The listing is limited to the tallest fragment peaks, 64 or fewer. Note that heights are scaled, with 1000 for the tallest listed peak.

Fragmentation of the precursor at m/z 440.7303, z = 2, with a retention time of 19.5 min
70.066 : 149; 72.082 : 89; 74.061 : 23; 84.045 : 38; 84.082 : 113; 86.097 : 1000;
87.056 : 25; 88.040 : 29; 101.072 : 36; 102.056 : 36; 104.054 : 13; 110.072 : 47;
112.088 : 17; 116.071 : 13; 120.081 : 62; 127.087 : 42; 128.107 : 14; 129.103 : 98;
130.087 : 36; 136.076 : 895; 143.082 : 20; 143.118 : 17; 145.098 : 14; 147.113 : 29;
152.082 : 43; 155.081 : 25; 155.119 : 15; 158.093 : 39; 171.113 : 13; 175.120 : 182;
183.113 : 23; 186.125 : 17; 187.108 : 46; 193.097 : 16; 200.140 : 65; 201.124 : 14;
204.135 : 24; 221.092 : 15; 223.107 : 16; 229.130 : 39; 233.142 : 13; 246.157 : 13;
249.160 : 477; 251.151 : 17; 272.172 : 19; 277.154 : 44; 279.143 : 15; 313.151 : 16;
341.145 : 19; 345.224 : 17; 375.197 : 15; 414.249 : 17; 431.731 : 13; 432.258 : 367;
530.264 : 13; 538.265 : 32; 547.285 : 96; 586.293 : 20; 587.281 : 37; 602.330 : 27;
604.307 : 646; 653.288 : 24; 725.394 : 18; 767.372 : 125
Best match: LYGN(deam)SVAR
Conf.: confident
Not ruled out: none found
Modifications: deamidation on N4 | Calculated mass: 879.4450 Da | Protein: Rab GDP dissociation inhibitor (FUG_LOCUS356141, A0A2H3FGT7) | Position in protein: 222-229 | Taxon: Gibberella zeae
Ion assignments:
72.082  V immonium
86.097  L/I immonium
112.088  R-NH3 immonium
136.076  Y immonium
143.118  internal VA-CO
158.093  y1-NH3
171.113  internal VA
175.120  y1
187.108  internal SV
193.097  internal YG-CO
221.092  internal YG
229.130  y2-NH3
246.157  y2
249.160  a2
277.154  b2
345.224  y3
414.249  y4-H2O
432.258  y4
547.285  y5
586.293  y6-H2O
587.281  y6-NH3
604.307  y6
767.372  y7

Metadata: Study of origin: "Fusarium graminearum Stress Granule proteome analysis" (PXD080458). The analysed material came from Fusarium graminearum. Sample details: extract: stress granule-enriched fraction. The sample was digested using trypsin. Data were collected on Q Exactive.